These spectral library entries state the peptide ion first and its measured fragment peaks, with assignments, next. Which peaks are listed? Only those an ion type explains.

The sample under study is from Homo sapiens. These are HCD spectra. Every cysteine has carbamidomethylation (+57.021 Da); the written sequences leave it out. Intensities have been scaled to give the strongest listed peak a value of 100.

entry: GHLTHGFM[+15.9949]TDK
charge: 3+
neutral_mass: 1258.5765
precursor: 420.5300
masses: [110.071, 120.081, 129.102, 130.086, 147.113, 167.092, 195.087, 262.140, 273.642, 302.154, 308.171, 352.197, 363.187, 375.687, 391.209, 394.187, 399.199, 401.525, 409.220, 426.188, 446.224, 449.206, 476.713, 510.219, 533.255, 546.277, 593.293, 650.315, 714.311]
heights: [53.5, 13.7, 35.2, 30.4, 31.6, 39.2, 100.0, 8.6, 31.2, 16.0, 15.6, 9.1, 13.4, 14.1, 8.8, 17.8, 27.7, 12.8, 10.1, 27.3, 17.6, 10.6, 12.7, 15.3, 14.9, 13.6, 10.5, 39.2, 40.9]
ann: ["Imm-H", "Imm-F", "y1-H2O", "y1-NH3", "y1", "a2", "b2", "y2", "b5^2+", "b6^2+", "b3", "int(HLT)", "y3", "b7^2+", "b4-H2O", "y7-CH4SO^2+", "precursor-CH4SO^3+", "y10^3+", "b4", "y7^2+", "y4-CH4SO", "b8^2+", "y8^2+", "y4", "y9^2+", "b5", "y5-CH4SO", "y6-CH4SO", "y6"]
Conf.: probable

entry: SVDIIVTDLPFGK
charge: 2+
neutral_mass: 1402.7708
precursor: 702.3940
masses: [120.082, 129.102, 147.114, 159.113, 187.108, 201.123, 204.134, 227.174, 229.118, 302.135, 342.203, 387.223, 415.218, 429.237, 430.246, 448.256, 528.307, 561.340, 676.369, 777.411, 843.441, 876.485, 989.568, 1102.654, 1217.674]
heights: [2.0, 3.1, 2.7, 42.2, 26.6, 22.5, 6.0, 2.3, 13.1, 100.0, 6.1, 27.1, 44.9, 4.2, 5.2, 82.2, 11.1, 19.8, 10.5, 48.4, 3.6, 78.3, 53.6, 10.7, 21.9]
ann: ["Imm-F", "y1-H2O", "y1", "a2", "b2", "int(VT)", "y2", "int(II)", "int(DI)", "b3", "int(DII)", "a4", "b4", "int(IVTD)", "y4-H2O", "y4", "b5", "y5", "y6", "y7", "b8", "y8", "y9", "y10", "y11"]
Conf.: confident

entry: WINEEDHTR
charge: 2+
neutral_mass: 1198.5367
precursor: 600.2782
masses: [110.072, 158.093, 159.092, 175.120, 216.100, 226.084, 244.094, 272.177, 276.167, 300.173, 395.219, 397.192, 413.227, 450.694, 507.239, 510.246, 528.255, 591.766, 639.283, 657.298, 768.328, 786.340, 787.329, 882.374, 883.358, 900.384, 996.447, 1013.471]
heights: [3.5, 1.4, 45.0, 13.4, 1.2, 2.7, 3.5, 78.2, 11.2, 8.6, 6.2, 3.0, 72.0, 3.2, 2.1, 2.9, 15.2, 9.9, 5.4, 23.2, 7.3, 21.7, 2.1, 7.9, 36.0, 100.0, 2.6, 21.0]
ann: ["Imm-H", "y1-NH3", "Imm-W", "y1", "int(NE-CO)", "int(NE-H2O)", "int(NE)", "a2", "y2", "b2", "y3-H2O", "b3-NH3", "y3", "y7^2+", "y8^2+", "y4-H2O", "y4", "precursor-NH3^2+", "y5-H2O", "y5", "y6-H2O", "y6", "b6", "y7-H2O", "y7-NH3", "y7", "y8-NH3", "y8"]
Conf.: confident

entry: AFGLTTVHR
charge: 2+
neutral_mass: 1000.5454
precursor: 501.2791
masses: [110.071, 120.081, 143.118, 171.112, 175.119, 191.117, 205.097, 215.138, 219.112, 254.149, 272.160, 276.133, 295.150, 298.169, 307.173, 312.177, 318.180, 354.709, 355.199, 361.222, 363.715, 383.220, 389.217, 392.226, 411.245, 456.755, 465.760, 490.266, 492.275, 512.293, 595.330, 596.317, 613.340, 726.423, 765.434, 766.424, 783.444, 930.513]
heights: [1.2, 40.5, 5.5, 2.4, 14.0, 57.5, 2.9, 1.1, 22.8, 1.3, 2.0, 36.3, 3.2, 1.9, 5.0, 9.0, 1.6, 1.2, 1.3, 7.4, 3.5, 4.7, 1.8, 11.0, 9.5, 3.3, 9.7, 1.1, 1.5, 25.6, 2.5, 3.0, 78.2, 12.7, 6.4, 5.7, 100.0, 2.6]
ann: ["Imm-H", "Imm-F", "int(GL-CO)", "int(GL)", "y1", "a2", "int(FG)", "int(LT)", "b2", "int(GLT-H2O)", "int(GLT)", "b3", "y2-NH3", "y5-H2O^2+", "y5^2+", "y2", "int(FGL)", "y6-H2O^2+", "y6-NH3^2+", "a4", "y6^2+", "y7-H2O^2+", "b4", "y7^2+", "y3", "y8-H2O^2+", "y8^2+", "b5", "precursor-H2O^2+", "y4", "y5-H2O", "y5-NH3", "y5", "y6", "y7-H2O", "y7-NH3", "y7", "y8"]
Conf.: confident

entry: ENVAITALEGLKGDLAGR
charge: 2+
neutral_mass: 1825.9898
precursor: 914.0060
masses: [157.134, 175.120, 185.129, 197.129, 214.120, 215.140, 226.084, 232.141, 244.094, 268.167, 285.157, 286.178, 303.179, 325.153, 343.164, 386.204, 396.190, 397.176, 398.245, 414.201, 416.264, 499.288, 527.283, 531.290, 588.313, 610.322, 650.868, 681.360, 682.349, 699.369, 716.410, 742.930, 829.486, 886.514, 997.549, 1015.561, 1128.643, 1199.681, 1282.710, 1300.728, 1413.821, 1484.850]
heights: [6.8, 10.7, 6.7, 3.3, 6.8, 3.6, 31.9, 6.0, 44.8, 5.9, 9.1, 5.6, 7.1, 64.1, 40.6, 8.2, 31.7, 9.1, 3.4, 39.0, 69.1, 7.0, 8.8, 6.1, 42.0, 8.0, 13.1, 6.9, 9.5, 7.9, 38.7, 12.5, 14.3, 88.0, 13.5, 62.5, 58.5, 52.0, 7.0, 100.0, 27.0, 12.7]
ann: ["int(AI-CO)", "y1", "int(AI)", "int(IT-H2O)", "int(NV)", "int(IT)", "b2-H2O", "y2", "b2", "int(AIT-H2O)", "int(NVA)", "int(AIT)", "y3", "b3-H2O", "b3", "a4", "b4-H2O", "b4-NH3", "int(NVAI)", "b4", "y4", "a5", "b5", "y5", "y6", "b6-H2O", "y13^2+", "b7-H2O", "b7-NH3", "b7", "y7", "y15^2+", "y8", "y9", "y10-H2O", "y10", "y11", "y12", "y13-H2O", "y13", "y14", "y15"]
Conf.: confident